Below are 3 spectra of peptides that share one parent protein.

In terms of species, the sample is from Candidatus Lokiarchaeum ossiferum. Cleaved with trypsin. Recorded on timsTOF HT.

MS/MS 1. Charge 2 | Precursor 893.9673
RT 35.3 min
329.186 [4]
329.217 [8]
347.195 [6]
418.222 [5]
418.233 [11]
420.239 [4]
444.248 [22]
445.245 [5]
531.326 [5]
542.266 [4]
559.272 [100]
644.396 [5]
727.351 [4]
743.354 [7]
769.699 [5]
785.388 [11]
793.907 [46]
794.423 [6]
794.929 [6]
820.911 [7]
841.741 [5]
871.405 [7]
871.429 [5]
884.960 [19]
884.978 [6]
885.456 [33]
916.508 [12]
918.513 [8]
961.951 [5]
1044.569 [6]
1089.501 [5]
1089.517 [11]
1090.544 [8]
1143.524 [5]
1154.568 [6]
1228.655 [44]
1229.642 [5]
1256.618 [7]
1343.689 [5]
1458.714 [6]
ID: SLKDDPSQSANLLAEAK
Confidence: 0.99
Ions assigned: b5 = 559.27; y15 2+ = 793.91; y12 = 1228.66; precursor-NH3 2+ = 885.46; b4 = 444.25; precursor-H2O 2+ = 884.96; y9 = 916.51; y4 = 418.23; b15 2+ = 785.39; b3 = 329.22; b16 2+ = 820.91; b12 = 1256.62; b8 = 871.41; b7 = 743.35; y10 = 1044.57; y3 = 347.20; y14 = 1458.71; y6 = 644.40; y13 = 1343.69; b11 = 1143.52; y3-H2O = 329.19

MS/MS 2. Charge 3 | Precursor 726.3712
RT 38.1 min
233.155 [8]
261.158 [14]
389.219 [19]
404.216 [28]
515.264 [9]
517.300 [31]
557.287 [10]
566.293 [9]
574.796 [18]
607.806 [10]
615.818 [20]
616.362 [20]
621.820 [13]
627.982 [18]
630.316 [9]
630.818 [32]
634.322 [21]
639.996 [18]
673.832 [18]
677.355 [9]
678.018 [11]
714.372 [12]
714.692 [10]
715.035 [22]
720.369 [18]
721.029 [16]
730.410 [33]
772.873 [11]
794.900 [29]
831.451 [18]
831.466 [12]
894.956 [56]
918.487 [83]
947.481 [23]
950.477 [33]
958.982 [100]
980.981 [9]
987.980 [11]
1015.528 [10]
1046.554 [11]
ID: FIQSLKDDPSQSTNVLGEAK
Confidence: 0.99
Ions assigned: y18 2+ = 958.98; y9 = 918.49; y17 2+ = 894.96; y7 = 730.41; y18-NH3 2+ = 950.48; y5 = 517.30; y15 2+ = 794.90; y4 = 404.22; b8 = 947.48; y12 2+ = 615.82; y6 = 616.36; b3 = 389.22; y8 = 831.45; b12 2+ = 673.83; precursor-H2O 3+ = 720.37; b2 = 261.16; b14-NH3 2+ = 772.87; y10 = 1046.55; b10-H2O 2+ = 557.29; y19 2+ = 1015.53; y10-NH3 2+ = 515.26; b10 2+ = 566.29; b11 2+ = 630.32; y19 3+ = 677.36

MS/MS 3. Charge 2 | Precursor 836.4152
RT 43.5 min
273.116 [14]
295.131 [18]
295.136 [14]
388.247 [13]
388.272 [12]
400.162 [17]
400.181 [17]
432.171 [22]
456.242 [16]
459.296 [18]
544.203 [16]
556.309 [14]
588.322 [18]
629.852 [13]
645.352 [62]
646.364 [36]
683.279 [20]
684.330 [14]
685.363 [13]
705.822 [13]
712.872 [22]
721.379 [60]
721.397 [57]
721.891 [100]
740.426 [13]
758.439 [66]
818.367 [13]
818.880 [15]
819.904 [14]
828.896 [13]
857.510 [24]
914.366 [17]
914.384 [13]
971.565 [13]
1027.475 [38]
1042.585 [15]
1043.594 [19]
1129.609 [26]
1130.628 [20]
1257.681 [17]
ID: DDPSQSANVLGEAQKL
Confidence: 0.99
Ions assigned: y7 = 758.44; y6 = 645.35; y14 2+ = 721.38; b10 = 1027.48; y11 = 1129.61; y8 = 857.51; y14-NH3 2+ = 712.87; y10 M+1 = 1043.59; y4 = 459.30; PSQS internal = 400.18; y12 = 1257.68; y10 = 1042.59; y11-H2O 2+ = 556.31; y9 = 971.57; b9 = 914.38; y7-H2O = 740.43

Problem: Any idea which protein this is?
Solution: Immunoglobulin G-binding protein A (spa, P38507, Staphylococcus aureus).

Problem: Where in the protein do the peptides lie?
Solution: DDPSQSANVLGEAQKL (70-85), FIQSLKDDPSQSTNVLGEAK (125-144), SLKDDPSQSANLLAEAK (186-202).

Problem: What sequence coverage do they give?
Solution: 53 out of 508 residues (10%).